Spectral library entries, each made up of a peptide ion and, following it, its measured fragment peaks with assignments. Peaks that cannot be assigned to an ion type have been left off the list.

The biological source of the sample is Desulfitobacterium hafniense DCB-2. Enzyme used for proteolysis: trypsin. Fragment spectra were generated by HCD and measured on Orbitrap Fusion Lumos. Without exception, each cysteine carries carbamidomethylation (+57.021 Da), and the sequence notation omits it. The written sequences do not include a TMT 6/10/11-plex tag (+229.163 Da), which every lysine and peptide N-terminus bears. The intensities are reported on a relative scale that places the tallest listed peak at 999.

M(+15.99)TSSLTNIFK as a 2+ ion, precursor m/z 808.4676
1) 230.172, 718 "whole tag"
2) 376.280, 298 "y1"
3) 377.210, 34 "b1"
4) 414.259, 77 "b2-CH4SO"
5) 501.292, 97 "b3-CH4SO"
6) 523.350, 357 "y2"
7) 588.325, 247 "b4-CH4SO"
8) 636.434, 149 "y3"
9) 652.323, 32 "b4"
10) 701.410, 183 "b5-CH4SO"
11) 750.478, 187 "y4"
12) 765.409, 32 "b5"
13) 776.468, 999 "precursor-CH4SO(2+)"
14) 802.459, 179 "b6-CH4SO"
15) 851.527, 191 "y5"
16) 916.502, 416 "b7-CH4SO"
17) 964.611, 107 "y6"
18) 980.501, 63 "b7"
19) 1029.587, 230 "b8-CH4SO"
20) 1051.645, 122 "y7"
21) 1138.678, 361 "y8"
22) 1176.656, 115 "b9-CH4SO"
23) 1239.725, 112 "y9"
Assignment confidence: almost certain

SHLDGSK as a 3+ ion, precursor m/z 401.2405
1) 110.072, 278 "immonium H"
2) 145.062, 17 "internal-GS"
3) 201.125, 34 "internal-LD-CO"
4) 223.157, 16 "y2-H2O(2+)"
5) 227.636, 169 "b2(2+)"
6) 229.120, 34 "internal-LD"
7) 230.172, 514 "whole tag"
8) 232.159, 10 "y2(2+)"
9) 251.152, 17 "internal-HL"
10) 289.210, 130 "a1"
11) 317.205, 580 "b1"
12) 341.693, 116 "b4(2+)"
13) 370.203, 12 "b5(2+)"
14) 376.279, 264 "y1"
15) 426.270, 521 "a2"
16) 436.255, 177 "b2-H2O"
17) 445.301, 10 "y2-H2O"
18) 454.265, 999 "b2"
19) 463.312, 165 "y2"
20) 502.323, 31 "y3-H2O"
21) 520.334, 594 "y3"
22) 539.354, 11 "a3"
23) 567.351, 19 "b3"
24) 617.351, 87 "y4-H2O"
25) 635.362, 470 "y4"
26) 682.378, 40 "b4"
27) 730.436, 16 "y5-H2O"
28) 739.399, 12 "b5"
29) 748.447, 45 "y5"
Assignment confidence: almost certain

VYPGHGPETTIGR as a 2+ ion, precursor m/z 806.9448
1) 110.072, 155 "immonium H"
2) 136.077, 51 "immonium Y"
3) 167.094, 44 "internal-GH-CO"
4) 175.120, 126 "y1"
5) 195.089, 66 "internal-GH"
6) 227.104, 67 "internal-PE"
7) 230.172, 999 "whole tag"
8) 232.142, 58 "y2"
9) 284.126, 69 "internal-GPE"
10) 292.143, 54 "internal-PGH"
11) 301.246, 589 "a1"
12) 329.241, 736 "b1"
13) 345.228, 40 "y3"
14) 349.165, 71 "internal-PGHG"
15) 420.735, 77 "b6(2+)"
16) 446.275, 56 "y4"
17) 464.311, 172 "a2"
18) 492.306, 431 "b2"
19) 533.784, 83 "b8(2+)"
20) 547.324, 194 "y5"
21) 561.294, 56 "y11(2+)"
22) 575.303, 48 "b9-H2O(2+)"
23) 646.381, 135 "b4"
24) 755.446, 104 "a5"
25) 773.421, 185 "y7"
26) 783.442, 139 "b5"
27) 813.417, 42 "y8-NH3"
28) 830.443, 324 "y8"
29) 840.463, 100 "b6"
30) 967.503, 97 "y9"
31) 1024.525, 178 "y10"
32) 1103.567, 67 "y11-H2O"
33) 1104.555, 62 "y11-NH3"
34) 1121.578, 827 "y11"
35) 1266.627, 66 "y12-H2O"
36) 1284.642, 262 "y12"
Assignment confidence: almost certain